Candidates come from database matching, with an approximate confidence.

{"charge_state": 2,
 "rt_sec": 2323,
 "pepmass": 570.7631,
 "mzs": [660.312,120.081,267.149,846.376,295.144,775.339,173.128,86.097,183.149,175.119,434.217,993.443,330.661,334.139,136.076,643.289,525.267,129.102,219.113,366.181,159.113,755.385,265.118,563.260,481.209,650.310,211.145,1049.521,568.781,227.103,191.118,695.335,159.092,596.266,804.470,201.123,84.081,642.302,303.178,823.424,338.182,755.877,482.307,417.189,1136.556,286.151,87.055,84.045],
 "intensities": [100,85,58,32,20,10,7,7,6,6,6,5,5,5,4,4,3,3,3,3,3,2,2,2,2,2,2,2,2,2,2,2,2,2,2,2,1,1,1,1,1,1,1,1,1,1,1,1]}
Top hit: FFADPEMQR
Match confidence: high, 99%
Other candidates: none found
PTMs: none; Calculated monoisotopic mass: 1139.5070 Da; Error: +4.1 ppm; Share of listed intensity explained: 85%; Backbone bonds with an ion: 8 of 8; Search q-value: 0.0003; Precursor neutral mass: 1139.512 Da
What each peak is:
84.045 → imm(E-H2O)
120.081 → imm(F)
175.119 → y(1)
191.118 → int. FA-CO
219.113 → int. FA
227.103 → int. PE
267.149 → a(2)
286.151 → y(2)-NH3
295.144 → b(2)
303.178 → y(2)
330.661 → y(5) 2+
334.139 → int. FAD
366.181 → b(3)
417.189 → y(3)-NH3
434.217 → y(3)
481.209 → b(4)
563.260 → y(4)
642.302 → y(5)-H2O
643.289 → y(5)-NH3
660.312 → y(5)
775.339 → y(6)
846.376 → y(7)
993.443 → y(8)
Probably mixed in: SLPIYSPEKVEEYR/3 at m/z 570.63, with b(2) 201.123, y(2) 338.182, y(4) 596.266, y(5) 695.335, y(8) 1049.521, y(9) 1136.556

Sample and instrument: The sample was digested using trypsin. Fragmentation: HCD; instrument: Orbitrap Fusion.